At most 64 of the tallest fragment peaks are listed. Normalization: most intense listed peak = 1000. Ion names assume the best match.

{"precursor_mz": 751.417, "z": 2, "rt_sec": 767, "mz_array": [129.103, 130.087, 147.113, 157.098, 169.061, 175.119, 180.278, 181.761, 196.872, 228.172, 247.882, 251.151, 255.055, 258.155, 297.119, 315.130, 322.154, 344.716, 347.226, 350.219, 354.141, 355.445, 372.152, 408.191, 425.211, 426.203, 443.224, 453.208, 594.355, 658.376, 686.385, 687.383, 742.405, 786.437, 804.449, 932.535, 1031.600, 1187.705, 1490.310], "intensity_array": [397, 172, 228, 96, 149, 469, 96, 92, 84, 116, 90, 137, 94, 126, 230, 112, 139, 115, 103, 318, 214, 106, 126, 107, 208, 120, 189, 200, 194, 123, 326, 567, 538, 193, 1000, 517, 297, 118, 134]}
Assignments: {"y8": 804.45, "precursor-H2O^2": 742.41, "y9": 932.54, "y1-H2O": 129.10, "y10": 1031.60, "b3-H2O": 297.12, "y1": 147.11, "b4-H2O": 354.14, "b5-H2O": 453.21, "y12^2": 594.36, "y8-H2O": 786.44, "y1-NH3": 130.09, "b2-H2O": 169.06, "b4": 372.15, "y13^2": 658.38, "y12": 1187.71, "y2-H2O": 228.17, "b3": 315.13, "y3": 347.23, "int GV": 157.10}
Hits:
* EGQGVVKPTTGTTVK, probability 0.99
Molecular formula: C64H112N18O23
Calculated mass: 1500.8148 Da
Cleavages seen: 8 of 14

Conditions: Protein digestion was performed with trypsin. MS2 fragmentation method: HCD.